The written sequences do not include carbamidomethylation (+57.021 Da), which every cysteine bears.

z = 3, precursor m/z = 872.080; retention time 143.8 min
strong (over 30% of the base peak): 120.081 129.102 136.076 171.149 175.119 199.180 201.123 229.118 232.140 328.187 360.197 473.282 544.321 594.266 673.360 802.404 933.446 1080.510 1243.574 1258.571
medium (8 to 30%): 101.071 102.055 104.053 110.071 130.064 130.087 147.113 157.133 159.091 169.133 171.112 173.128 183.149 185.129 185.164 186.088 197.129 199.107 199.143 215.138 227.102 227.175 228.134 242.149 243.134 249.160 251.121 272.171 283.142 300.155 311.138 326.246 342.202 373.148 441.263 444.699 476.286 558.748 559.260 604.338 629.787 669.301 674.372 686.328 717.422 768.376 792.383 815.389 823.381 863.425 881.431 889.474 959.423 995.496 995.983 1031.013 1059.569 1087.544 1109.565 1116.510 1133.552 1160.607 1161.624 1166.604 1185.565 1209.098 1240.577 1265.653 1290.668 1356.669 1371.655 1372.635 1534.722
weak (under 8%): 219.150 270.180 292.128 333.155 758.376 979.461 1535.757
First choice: S[Formyl]ISDKQQWDAAIYFMEEALQGR
Est. probability: 40%
Alternatives: SIS[Formyl]DKQQWDAAIYFMEEALQGR, 35%; [Formyl]-SISDKQQWDAAIYFMEEALQGR, 5%
Precursor neutral mass: 2613.218 Da
Explained peaks under the best match:
  175.119 y1 +R
  232.140 y2 +G
  360.197 y3 +Q
  473.282 y4 +L
  544.321 y5 +A
  673.360 y6 +E
  802.404 y7 +E
  933.446 y8 +M
  1080.510 y9 +F
  1243.574 y10 +Y
  1356.669 y11 +I
  229.118 b2 +S[Formyl]I
  815.389 b7
  1116.510 b9 +WD
  558.748 b9++
  594.266 b10++ +A
  1258.571 b11 +A
  629.787 b11++
  1371.655 b12 +I
  686.328 b12++
  1534.722 b13 +Y
  201.123 a2
  157.133 int(AI-CO)
  185.129 int(AI)
  186.088 int(QG)
  242.149 int(LQ)
  283.142 int(YF-CO)
  311.138 int(YF)
  373.148 int(WDA)
  101.071 imm Q
  102.055 imm E
  104.053 imm M
  120.081 imm F
  136.076 imm Y
  159.091 imm W

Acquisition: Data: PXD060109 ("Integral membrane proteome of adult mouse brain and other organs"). Organism: Mus musculus. The sample: genotype: wild type; material: heart; extract: integral membrane fraction (carbonate-extracted); time: adult. The enzyme used for digestion was trypsin.